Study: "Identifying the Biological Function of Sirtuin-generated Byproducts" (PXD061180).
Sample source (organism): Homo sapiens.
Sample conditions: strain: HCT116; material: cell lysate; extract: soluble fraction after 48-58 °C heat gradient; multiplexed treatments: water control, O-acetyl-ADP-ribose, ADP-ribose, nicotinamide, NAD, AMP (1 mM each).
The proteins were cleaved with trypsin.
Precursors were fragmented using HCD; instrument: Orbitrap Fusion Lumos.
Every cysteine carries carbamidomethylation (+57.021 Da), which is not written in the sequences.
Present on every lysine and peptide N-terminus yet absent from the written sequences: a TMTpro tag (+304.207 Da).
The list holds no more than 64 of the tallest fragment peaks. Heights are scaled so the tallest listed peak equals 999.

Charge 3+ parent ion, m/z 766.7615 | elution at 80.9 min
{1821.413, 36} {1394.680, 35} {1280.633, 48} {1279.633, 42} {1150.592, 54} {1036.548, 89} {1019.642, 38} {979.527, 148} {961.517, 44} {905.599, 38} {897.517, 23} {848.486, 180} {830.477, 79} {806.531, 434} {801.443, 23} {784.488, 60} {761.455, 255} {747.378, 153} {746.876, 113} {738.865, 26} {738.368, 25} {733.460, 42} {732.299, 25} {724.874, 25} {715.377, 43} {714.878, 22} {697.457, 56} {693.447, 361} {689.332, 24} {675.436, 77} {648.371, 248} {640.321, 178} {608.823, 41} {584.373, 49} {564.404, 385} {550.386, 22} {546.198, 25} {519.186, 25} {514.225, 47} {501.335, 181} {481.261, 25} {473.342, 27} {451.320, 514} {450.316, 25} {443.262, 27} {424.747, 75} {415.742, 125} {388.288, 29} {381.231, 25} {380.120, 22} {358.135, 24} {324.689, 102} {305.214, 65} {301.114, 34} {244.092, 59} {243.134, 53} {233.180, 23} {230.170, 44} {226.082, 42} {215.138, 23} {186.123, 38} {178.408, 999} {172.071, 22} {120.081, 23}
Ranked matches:
#1 PVM[+15.9949]ISMGNENVLEIK: almost certain, 99%
Mods: oxidation on M3 | Molecular formula: C88[13C]14H174N20[15N]4O30S2 | Explained intensity: 60% | Bonds covered: 13 of 14 | Source protein: Hepatocyte growth factor receptor (MET, P08581) | Stretches of unproven order: P1-V2
Explained peaks:
451.320 y1+
806.531 y4+
564.404 y2+
693.447 y3+
761.455 b4+
648.371 b3+
501.335 b2+
848.486 b5+
979.527 b6+
1036.548 b7+
830.477 b5-H2O+
675.436 y3-H2O+
305.214 cleaved tag
784.488 b5-CH4SO+
244.092 NE internal
697.457 b4-CH4SO+
1150.592 b8+
243.134 LE internal
584.373 b3-CH4SO+
1280.633 b9+ isotope
961.517 b6-H2O+
1279.633 b9+
733.460 a4+
226.082 NE-H2O internal
1019.642 y6+
905.599 y5+
301.114 GNE internal
473.342 a2+
358.135 NEN internal
215.138 LE-CO internal
172.071 GN internal